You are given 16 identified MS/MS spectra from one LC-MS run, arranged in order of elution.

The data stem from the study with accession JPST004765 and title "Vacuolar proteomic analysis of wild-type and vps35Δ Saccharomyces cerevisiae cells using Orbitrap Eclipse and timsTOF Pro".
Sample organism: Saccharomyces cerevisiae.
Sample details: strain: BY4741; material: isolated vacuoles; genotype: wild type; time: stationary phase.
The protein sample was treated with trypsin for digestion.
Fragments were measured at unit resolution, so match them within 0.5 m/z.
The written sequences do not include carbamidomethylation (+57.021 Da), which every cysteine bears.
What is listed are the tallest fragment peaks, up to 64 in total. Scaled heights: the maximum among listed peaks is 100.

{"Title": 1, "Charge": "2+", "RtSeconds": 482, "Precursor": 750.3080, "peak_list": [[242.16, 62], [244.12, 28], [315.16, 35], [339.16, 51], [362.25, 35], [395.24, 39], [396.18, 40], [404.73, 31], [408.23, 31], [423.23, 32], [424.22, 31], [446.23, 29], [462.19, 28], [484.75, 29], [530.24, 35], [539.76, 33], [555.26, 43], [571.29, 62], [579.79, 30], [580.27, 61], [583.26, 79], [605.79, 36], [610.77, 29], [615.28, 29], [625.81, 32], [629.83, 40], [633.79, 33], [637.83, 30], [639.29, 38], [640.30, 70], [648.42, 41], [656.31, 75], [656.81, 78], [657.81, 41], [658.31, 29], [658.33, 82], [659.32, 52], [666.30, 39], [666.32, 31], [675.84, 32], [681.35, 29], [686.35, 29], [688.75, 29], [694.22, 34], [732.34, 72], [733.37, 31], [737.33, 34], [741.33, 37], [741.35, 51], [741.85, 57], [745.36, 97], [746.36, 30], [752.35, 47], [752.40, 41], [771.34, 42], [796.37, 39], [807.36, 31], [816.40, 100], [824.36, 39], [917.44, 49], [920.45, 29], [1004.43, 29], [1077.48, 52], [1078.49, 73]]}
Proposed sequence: STAYCTASSYNM[Oxidation]K
Conf.: 99%
Modifications: oxidation on M12 | Explained intensity: 26% | Protein match: Sporulation protein RMD1 (RMD1, Q03441) | Species: Saccharomyces cerevisiae
Fragment matches: b3-H2O 242.16, y3 408.23, b4 423.23, y4 571.29, b5 583.26, y5 658.33, precursor-H2O++ 741.35, y6 745.36, y6 isotope 746.36, y7 816.40, y8 917.44, y9 1077.48

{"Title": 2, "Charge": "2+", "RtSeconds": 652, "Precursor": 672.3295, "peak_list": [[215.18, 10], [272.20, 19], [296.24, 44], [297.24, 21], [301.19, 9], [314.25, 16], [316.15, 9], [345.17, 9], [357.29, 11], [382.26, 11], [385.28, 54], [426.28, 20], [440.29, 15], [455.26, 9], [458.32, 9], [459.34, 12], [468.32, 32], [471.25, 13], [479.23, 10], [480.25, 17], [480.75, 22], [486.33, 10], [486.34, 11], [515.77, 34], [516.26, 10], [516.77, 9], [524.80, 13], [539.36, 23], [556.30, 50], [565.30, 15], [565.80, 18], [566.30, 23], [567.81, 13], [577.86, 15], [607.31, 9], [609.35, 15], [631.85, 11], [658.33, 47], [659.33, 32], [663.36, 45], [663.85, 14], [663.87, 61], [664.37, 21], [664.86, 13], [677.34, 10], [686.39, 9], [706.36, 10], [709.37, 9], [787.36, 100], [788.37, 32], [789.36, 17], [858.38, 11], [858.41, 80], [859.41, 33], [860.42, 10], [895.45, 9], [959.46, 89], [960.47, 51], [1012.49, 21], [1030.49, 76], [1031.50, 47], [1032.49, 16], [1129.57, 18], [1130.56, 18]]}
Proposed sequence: LTVATAENM[Oxidation]YSK
Conf.: 99%
Modifications: oxidation on M9 | Explained intensity: 60% | Protein match: V-type proton ATPase subunit c'' (VMA16, P23968) | Species: Saccharomyces cerevisiae
Fragment matches: b2 215.18, b3-H2O 296.24, b3 314.25, a4 357.29, b4 385.28, a5 458.32, b5-H2O 468.32, y8++ 480.25, b5 486.34, y9++ 515.77, b6-H2O 539.36, y10++ 565.30, y5 658.33, precursor-H2O++ 663.36, b7 686.39, y6 787.36, y6 isotope 788.37, y7 858.41, y7 isotope 859.41, y8 959.46, y8 isotope 960.47, y9-H2O 1012.49, y9 1030.49, y9 isotope 1031.50, y10 1129.57

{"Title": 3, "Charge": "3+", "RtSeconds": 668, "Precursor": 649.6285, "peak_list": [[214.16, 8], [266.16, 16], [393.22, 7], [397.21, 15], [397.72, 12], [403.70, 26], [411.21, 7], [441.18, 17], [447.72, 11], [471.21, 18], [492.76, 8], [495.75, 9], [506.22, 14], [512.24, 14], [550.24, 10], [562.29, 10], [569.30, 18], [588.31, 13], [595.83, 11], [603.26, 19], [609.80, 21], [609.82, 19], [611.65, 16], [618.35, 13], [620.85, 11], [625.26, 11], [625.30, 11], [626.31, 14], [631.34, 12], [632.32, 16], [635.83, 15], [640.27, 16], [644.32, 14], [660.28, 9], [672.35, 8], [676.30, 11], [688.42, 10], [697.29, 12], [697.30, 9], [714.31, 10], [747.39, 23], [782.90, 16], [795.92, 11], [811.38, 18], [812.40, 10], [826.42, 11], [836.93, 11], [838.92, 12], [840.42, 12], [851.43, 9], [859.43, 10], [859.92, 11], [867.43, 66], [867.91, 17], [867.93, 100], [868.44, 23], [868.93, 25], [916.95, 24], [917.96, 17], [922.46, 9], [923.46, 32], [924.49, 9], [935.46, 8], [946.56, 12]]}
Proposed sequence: NVGDNGSHELIVSSEDM[Oxidation]K
Conf.: 90%
Modifications: oxidation on M17 | Explained intensity: 19% | Protein match: Nucleotide exchange factor SIL1 (SIL1, Q08199) | Species: Saccharomyces cerevisiae
Fragment matches: b2 214.16, b10++ 512.24, b12++ 618.35, y5 625.30, b7 644.32, y7 811.38, y7 isotope 812.40, y15++ 838.92, y16++ 867.43, y17++ 916.95

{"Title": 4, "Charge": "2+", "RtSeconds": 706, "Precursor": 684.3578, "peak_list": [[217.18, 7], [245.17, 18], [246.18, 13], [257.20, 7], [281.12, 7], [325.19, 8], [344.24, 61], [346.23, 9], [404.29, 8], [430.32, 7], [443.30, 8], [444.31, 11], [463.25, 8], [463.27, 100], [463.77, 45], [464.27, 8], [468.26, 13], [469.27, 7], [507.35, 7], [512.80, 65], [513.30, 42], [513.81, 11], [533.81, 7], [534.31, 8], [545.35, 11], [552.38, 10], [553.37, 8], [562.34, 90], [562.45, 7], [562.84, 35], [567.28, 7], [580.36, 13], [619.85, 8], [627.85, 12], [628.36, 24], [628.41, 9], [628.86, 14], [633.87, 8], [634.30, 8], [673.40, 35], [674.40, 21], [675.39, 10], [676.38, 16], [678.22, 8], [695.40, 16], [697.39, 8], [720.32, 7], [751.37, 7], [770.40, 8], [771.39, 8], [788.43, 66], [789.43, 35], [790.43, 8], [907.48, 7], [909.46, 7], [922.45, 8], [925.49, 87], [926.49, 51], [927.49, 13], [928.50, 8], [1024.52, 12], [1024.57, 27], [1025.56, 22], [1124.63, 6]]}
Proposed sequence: LMVVHDENGVVR
Conf.: 99%
Modifications: none | Explained intensity: 60% | Protein match: Iron transporter SMF3 (SMF3, Q12078) | Species: Saccharomyces cerevisiae
Fragment matches: a2 217.18, b2 245.17, y2-NH3 257.20, b3 344.24, y4 430.32, b4 443.30, y8++ 463.27, y9++ 512.80, a5 552.38, b5-H2O or y10++ 562.34, b5 580.36, y11++ 627.85, y6 673.40, b6 695.40, y7-H2O 770.40, y7 788.43, y7 isotope 789.43, y8-H2O 907.48, y8 925.49, y8 isotope 926.49, y9 1024.57, y9 isotope 1025.56

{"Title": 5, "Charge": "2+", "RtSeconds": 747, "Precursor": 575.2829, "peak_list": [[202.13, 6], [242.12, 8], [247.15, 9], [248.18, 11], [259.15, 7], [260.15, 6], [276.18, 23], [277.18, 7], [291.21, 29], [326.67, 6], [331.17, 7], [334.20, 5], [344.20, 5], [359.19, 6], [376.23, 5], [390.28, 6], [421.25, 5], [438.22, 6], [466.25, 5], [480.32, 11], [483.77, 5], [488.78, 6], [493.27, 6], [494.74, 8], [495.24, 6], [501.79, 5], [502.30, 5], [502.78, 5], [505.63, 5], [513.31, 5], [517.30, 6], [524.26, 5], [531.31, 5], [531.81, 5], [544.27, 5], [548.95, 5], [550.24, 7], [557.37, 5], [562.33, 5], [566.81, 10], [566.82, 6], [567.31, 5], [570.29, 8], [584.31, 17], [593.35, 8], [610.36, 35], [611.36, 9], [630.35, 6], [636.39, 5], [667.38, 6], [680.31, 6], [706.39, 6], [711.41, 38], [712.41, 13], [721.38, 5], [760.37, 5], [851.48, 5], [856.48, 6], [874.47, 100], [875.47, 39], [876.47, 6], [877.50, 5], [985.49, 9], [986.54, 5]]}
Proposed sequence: FQYTGYVGSK
Conf.: 99%
Modifications: none | Explained intensity: 54% | Protein match: MEMO1 family protein MHO1 (MHO1, P47085) | Species: Saccharomyces cerevisiae
Fragment matches: a2 248.18, b2-NH3 259.15, b2 276.18, y3 291.21, y4 390.28, b3-H2O 421.25, y9++ 501.79, y6-NH3 593.35, y6 610.36, y6 isotope 611.36, y7 711.41, y7 isotope 712.41, b6 760.37, y8-H2O 856.48, y8 874.47, y8 isotope 875.47, b9-H2O or y9-NH3 985.49

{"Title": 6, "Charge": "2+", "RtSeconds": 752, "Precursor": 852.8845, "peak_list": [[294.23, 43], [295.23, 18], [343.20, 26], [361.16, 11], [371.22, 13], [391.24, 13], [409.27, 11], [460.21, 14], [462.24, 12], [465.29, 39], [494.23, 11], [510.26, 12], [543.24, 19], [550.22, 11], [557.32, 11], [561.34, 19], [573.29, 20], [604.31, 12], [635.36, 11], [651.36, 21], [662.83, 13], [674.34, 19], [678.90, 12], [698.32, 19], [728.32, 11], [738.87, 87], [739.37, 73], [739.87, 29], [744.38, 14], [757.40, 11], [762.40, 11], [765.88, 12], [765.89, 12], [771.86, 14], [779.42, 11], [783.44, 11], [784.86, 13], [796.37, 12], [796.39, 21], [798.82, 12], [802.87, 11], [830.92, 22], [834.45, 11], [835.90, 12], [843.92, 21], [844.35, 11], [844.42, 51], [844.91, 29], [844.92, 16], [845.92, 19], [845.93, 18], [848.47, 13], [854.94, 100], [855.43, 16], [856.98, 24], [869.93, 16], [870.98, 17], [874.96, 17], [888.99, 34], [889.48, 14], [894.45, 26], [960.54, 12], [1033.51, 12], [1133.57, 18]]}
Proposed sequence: LDNTETHDQWGNFK
Conf.: 99%
Modifications: none | Explained intensity: 27% | Protein match: Restriction of telomere capping protein 5 (RTC5, Q12108) | Species: Saccharomyces cerevisiae
Fragment matches: y2 294.23, b3 343.20, y3-NH3 391.24, y4 465.29, b5 573.29, y5 651.36, b6 674.34, y12++ 738.87, y6-NH3 762.40, y6 779.42, y13++ 796.39, precursor-H2O++ 843.92, y7 894.45

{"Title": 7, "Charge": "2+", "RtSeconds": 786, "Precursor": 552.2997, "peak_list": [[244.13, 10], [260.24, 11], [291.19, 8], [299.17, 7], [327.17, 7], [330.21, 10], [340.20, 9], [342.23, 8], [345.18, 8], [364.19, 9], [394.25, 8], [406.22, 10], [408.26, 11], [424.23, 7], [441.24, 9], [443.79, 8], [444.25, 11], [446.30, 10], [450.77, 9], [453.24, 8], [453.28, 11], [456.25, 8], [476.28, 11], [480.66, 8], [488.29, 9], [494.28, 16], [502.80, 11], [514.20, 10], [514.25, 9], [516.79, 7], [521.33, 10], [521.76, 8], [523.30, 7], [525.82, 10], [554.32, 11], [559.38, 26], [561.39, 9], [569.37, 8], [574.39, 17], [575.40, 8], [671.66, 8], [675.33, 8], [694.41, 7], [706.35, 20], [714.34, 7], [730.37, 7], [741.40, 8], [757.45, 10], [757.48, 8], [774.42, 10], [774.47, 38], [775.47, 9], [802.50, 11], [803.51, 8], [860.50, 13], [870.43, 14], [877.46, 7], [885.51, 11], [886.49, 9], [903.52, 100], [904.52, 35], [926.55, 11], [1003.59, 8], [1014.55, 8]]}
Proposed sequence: SLENTIEVAK
Conf.: 99%
Modifications: none | Explained intensity: 35% | Protein match: Cell morphogenesis protein PAG1 (TAO3, P40468) | Species: Saccharomyces cerevisiae
Fragment matches: y3-H2O 299.17, b3 330.21, b4 444.25, y4 446.30, y5 559.38, y7-NH3 757.45, y7 774.47, y7 isotope 775.47, y8-H2O 885.51, y8 903.52, y8 isotope 904.52

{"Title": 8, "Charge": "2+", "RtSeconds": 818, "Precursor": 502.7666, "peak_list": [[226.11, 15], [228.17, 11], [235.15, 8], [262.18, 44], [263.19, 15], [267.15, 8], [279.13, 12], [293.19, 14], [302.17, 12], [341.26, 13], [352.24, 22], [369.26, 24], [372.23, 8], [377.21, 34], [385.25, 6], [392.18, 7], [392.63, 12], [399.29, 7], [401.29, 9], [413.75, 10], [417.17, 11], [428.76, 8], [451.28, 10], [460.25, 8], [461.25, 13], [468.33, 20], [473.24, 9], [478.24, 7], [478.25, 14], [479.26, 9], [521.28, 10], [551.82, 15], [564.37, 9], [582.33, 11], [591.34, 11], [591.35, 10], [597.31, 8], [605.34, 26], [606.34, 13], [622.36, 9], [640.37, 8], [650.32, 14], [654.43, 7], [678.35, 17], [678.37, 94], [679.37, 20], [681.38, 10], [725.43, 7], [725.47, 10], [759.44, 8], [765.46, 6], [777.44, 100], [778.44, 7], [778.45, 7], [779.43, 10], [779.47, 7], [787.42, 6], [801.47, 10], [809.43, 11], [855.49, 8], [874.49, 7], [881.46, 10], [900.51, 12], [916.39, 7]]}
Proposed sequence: NLVSLTDDK
Conf.: 99%
Modifications: none | Explained intensity: 40% | Protein match: Protein LST7 (LST7, P53237) | Species: Saccharomyces cerevisiae
Fragment matches: b2 228.17, y2 262.18, y3 377.21, y4-H2O 460.25, y4-NH3 461.25, y4 478.25, y5 591.34, y6 678.37, y6 isotope 679.37, b7-H2O 725.47, y7-H2O 759.44, y7 777.44, y7 isotope 778.44

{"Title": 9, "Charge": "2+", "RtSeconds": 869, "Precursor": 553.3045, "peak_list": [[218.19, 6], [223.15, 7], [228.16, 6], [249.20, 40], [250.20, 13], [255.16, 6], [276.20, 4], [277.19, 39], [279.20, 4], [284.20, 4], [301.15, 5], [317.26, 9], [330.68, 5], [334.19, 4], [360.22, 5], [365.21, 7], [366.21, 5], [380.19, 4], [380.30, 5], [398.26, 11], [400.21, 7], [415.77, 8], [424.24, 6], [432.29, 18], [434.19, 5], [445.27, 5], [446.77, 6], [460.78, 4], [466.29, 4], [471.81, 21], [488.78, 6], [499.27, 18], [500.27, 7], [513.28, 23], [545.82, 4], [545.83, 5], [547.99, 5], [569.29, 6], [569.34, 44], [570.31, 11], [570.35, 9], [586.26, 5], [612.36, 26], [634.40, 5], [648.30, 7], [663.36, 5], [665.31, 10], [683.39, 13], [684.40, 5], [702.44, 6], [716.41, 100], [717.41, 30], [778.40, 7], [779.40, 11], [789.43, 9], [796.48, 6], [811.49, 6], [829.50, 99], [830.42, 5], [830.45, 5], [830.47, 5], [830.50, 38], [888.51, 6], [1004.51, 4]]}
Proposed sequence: YIIFHDVAK
Conf.: 99%
Modifications: none | Explained intensity: 53% | Protein match: Uncharacterized oxidoreductase YKL107W (YKL107W, P34251) | Species: Saccharomyces cerevisiae
Fragment matches: y2 218.19, a2 249.20, b2 277.19, y3 317.26, y4 432.29, y8++ 471.81, y5 569.34, y5 isotope 570.31, y6 716.41, y6 isotope 717.41, b6 789.43, y7-H2O 811.49, y7 829.50, y7 isotope 830.42, b7 888.51

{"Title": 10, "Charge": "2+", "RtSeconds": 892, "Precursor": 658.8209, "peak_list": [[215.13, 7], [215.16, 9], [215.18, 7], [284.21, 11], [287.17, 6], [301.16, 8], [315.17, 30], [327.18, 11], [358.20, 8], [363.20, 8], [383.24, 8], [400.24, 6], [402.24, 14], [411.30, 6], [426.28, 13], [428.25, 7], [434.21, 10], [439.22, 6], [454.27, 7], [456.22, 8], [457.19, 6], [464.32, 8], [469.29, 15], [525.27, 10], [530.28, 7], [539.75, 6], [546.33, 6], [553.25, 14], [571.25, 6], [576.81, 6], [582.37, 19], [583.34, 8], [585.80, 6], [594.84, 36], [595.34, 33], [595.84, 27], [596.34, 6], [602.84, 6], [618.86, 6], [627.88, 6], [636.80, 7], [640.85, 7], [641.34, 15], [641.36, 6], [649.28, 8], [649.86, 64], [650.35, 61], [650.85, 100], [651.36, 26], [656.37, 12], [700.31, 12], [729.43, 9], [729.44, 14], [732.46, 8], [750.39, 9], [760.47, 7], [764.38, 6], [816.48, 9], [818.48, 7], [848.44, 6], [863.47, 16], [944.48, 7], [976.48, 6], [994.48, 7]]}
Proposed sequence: QGEWSFIGQHK
Conf.: 99%
Modifications: none | Explained intensity: 26% | Protein match: Protein ERP3 (ERP3, Q12403) | Species: Saccharomyces cerevisiae
Fragment matches: y2 284.21, a3 287.17, b3 315.17, y4 469.29, b5-NH3 571.25, y5 582.37, y5 isotope 583.34, y10++ 594.84, precursor-H2O++ 649.86, y6 729.44, y7 816.48, b7 848.44

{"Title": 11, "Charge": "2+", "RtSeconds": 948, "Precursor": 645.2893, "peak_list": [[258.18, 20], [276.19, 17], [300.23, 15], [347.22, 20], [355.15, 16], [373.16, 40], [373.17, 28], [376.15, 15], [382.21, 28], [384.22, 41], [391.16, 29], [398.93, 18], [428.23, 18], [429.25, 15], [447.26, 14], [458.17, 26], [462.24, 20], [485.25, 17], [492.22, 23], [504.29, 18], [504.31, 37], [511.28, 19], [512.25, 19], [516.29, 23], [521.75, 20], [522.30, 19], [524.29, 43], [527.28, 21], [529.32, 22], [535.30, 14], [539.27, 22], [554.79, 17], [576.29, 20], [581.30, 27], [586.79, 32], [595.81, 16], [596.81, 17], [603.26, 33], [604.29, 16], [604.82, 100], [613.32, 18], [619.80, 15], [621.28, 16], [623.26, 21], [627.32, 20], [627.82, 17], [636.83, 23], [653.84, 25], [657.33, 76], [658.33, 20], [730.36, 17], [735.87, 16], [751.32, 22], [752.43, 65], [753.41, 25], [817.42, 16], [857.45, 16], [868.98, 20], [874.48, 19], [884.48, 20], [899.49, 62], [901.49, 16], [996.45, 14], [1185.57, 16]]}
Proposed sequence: ENM[Oxidation]FTFEVEK
Conf.: 90%
Modifications: oxidation on M3 | Explained intensity: 21% | Protein match: Threonine--tRNA ligase, cytoplasmic (THS1, P04801) | Species: Saccharomyces cerevisiae
Fragment matches: y2-H2O 258.18, y2 276.19, b3-H2O 373.16, b3 391.16, y4 504.31, b5-H2O 621.28, y6 752.43, y6 isotope 753.41, y7 899.49, b8-H2O 996.45

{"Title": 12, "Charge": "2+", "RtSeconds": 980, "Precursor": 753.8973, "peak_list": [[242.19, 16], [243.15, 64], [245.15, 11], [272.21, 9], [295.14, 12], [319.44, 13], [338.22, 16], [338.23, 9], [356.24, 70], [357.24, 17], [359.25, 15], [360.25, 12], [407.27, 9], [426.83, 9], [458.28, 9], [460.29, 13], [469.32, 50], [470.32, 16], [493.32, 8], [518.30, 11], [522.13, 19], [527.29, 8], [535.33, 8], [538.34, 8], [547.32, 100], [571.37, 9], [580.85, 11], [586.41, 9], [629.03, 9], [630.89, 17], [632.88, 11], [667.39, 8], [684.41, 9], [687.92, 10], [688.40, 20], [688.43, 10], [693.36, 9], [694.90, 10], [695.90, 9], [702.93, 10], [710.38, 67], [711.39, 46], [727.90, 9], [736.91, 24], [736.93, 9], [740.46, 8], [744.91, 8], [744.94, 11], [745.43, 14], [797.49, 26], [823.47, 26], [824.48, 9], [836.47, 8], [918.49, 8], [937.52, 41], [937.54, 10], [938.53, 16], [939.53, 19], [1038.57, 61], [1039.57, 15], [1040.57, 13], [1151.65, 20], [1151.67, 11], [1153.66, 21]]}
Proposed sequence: NQLLTNIYSTSPR
Conf.: 99%
Modifications: none | Explained intensity: 57% | Protein match: Uncharacterized protein YJL132W (YJL132W, P47014) | Species: Saccharomyces cerevisiae
Fragment matches: b2 243.15, y2 272.21, b3-H2O 338.22, b3 356.24, b3 isotope 357.24, y3 359.25, y4 460.29, b4 469.32, b4 isotope 470.32, y5 547.32, y11++ 632.88, b6-NH3 667.39, b6 684.41, y6-NH3 693.36, y6 710.38, precursor-H2O++ 744.94, b7 797.49, y7 823.47, y7 isotope 824.48, y8 937.52, y9 1038.57, y9 isotope 1039.57, y10 1151.65

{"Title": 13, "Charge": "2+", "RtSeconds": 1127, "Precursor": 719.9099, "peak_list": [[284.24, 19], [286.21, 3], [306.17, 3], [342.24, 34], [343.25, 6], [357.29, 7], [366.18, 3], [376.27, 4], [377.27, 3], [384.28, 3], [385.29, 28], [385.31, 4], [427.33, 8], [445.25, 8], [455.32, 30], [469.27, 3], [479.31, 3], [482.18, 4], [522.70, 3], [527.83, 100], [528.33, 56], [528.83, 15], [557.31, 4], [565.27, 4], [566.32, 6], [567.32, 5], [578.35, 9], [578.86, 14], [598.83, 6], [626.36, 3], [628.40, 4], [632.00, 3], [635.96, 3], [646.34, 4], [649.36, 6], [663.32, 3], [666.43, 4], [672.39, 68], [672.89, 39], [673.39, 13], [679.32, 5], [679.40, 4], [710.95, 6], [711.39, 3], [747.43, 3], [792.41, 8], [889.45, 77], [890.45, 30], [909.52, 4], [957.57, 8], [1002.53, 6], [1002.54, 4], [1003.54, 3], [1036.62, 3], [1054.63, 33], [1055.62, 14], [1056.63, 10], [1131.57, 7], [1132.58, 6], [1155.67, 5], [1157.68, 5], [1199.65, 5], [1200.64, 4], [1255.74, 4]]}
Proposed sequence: AIVTPPLEEITQK
Conf.: 99%
Modifications: none | Explained intensity: 30% | Protein match: Uncharacterized protein YHR202W (YHR202W, P38887) | Species: Saccharomyces cerevisiae
Fragment matches: b3 284.24, a4 357.29, y3 376.27, b4 385.29, y8++ 479.31, y9++ 527.83, y10++ 578.35, precursor-H2O++ 710.95, y6 747.43, y8 957.57, y9-H2O 1036.62, y9 1054.63, y9 isotope 1055.62, y10 1155.67

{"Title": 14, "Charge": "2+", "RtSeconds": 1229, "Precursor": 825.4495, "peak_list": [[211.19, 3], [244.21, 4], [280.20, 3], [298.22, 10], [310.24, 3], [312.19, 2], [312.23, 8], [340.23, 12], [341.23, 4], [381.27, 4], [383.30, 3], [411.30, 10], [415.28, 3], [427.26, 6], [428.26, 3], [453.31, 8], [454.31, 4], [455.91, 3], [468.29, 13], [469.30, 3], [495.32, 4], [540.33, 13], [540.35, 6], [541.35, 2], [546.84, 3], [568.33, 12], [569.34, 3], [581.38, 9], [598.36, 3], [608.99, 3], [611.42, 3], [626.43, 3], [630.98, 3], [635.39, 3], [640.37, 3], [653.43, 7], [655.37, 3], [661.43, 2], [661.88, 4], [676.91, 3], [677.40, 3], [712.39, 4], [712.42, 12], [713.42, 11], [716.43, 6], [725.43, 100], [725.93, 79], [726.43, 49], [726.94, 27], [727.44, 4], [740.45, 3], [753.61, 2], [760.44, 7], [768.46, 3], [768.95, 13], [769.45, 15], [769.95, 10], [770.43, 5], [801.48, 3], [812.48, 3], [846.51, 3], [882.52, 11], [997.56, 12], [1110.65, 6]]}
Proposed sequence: ISPIELDGIMLSHPK
Conf.: 99%
Modifications: none | Explained intensity: 42% | Protein match: Oxalate--CoA ligase (PCS60, P38137) | Species: Saccharomyces cerevisiae
Fragment matches: y2 244.21, b3-H2O 280.20, b3 298.22, y3 381.27, a4 383.30, b4 411.30, y4 468.29, y4 isotope 469.30, b5 540.33, y5 581.38, b6-H2O 635.39, b6 653.43, y12++ 676.91, y6 712.42, y13++ 725.43, a7 740.45, b7 768.46, y14++ 768.95, y8 882.52, y9 997.56, y10 1110.65

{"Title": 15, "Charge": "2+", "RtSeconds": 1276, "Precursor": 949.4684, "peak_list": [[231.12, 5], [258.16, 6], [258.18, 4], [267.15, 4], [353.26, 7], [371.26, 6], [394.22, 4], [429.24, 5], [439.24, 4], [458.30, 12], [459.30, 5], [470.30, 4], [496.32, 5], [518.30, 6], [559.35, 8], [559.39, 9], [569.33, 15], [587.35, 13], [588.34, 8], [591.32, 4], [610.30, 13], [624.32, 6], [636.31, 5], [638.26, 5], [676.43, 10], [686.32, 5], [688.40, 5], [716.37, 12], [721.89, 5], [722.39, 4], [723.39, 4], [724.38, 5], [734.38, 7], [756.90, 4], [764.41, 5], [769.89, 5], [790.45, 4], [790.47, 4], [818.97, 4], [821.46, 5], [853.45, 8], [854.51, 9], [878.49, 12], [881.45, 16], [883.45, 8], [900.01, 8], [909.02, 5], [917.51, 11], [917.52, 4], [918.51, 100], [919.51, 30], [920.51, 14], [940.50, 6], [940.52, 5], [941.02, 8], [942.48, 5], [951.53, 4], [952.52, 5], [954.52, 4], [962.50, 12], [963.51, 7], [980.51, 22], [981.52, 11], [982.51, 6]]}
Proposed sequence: GSLLSEM[Oxidation]FVPM[Oxidation]DSLAIR
Conf.: 99%
Modifications: oxidation on M7 and oxidation on M11 | Explained intensity: 56% | Protein match: Ribonuclease T2-like (RNY1, Q02933) | Species: Saccharomyces cerevisiae
Fragment matches: b3 258.16, b4-H2O 353.26, b4 371.26, b5 458.30, b5 isotope 459.30, y5 559.39, b6-H2O 569.33, b6 587.35, b7-H2O 716.37, b7 734.38, y13++ 764.41, y7 821.46, a8 853.45, b8 881.45, y8 918.51, y8 isotope 919.51, precursor-H2O++ 940.50, a9 952.52, b9-H2O 962.50, b9-H2O isotope 963.51, b9 980.51, b9 isotope 981.52

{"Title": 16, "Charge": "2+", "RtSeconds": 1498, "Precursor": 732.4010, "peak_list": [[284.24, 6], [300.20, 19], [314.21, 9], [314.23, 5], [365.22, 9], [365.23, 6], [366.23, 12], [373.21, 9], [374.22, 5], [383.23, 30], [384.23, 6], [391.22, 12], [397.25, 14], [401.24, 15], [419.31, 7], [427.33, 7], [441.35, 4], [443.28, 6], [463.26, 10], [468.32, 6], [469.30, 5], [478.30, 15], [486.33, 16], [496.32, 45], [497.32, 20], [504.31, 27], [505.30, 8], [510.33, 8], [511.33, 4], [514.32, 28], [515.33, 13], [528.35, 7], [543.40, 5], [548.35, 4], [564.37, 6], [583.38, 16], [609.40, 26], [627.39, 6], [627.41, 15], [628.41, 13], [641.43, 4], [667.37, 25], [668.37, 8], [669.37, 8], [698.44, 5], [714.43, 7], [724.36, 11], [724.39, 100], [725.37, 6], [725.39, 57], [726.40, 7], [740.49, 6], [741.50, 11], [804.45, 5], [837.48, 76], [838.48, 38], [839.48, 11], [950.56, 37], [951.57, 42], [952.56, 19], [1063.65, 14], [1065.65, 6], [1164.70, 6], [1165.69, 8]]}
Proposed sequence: EAVTLLLGYLEDK
Conf.: 99%
Modifications: none | Explained intensity: 60% | Protein match: Vacuolar protein 8 (VAC8, P39968) | Species: Saccharomyces cerevisiae
Fragment matches: b3 300.20, a4 or y3-H2O 373.21, b4-H2O 383.23, y3 391.22, b4 401.24, y7++ 419.31, a5 or y4-H2O 486.33, b5-H2O 496.32, b5-H2O isotope 497.32, y4 504.31, y4 isotope 505.30, b5 514.32, b5 isotope 515.33, b6-H2O 609.40, b6 627.41, y5 667.37, y5 isotope 668.37, y6 724.39, y6 isotope 725.37, b7 740.49, y7 837.48, y7 isotope 838.48, y8 950.56, y9 1063.65, y10 1164.70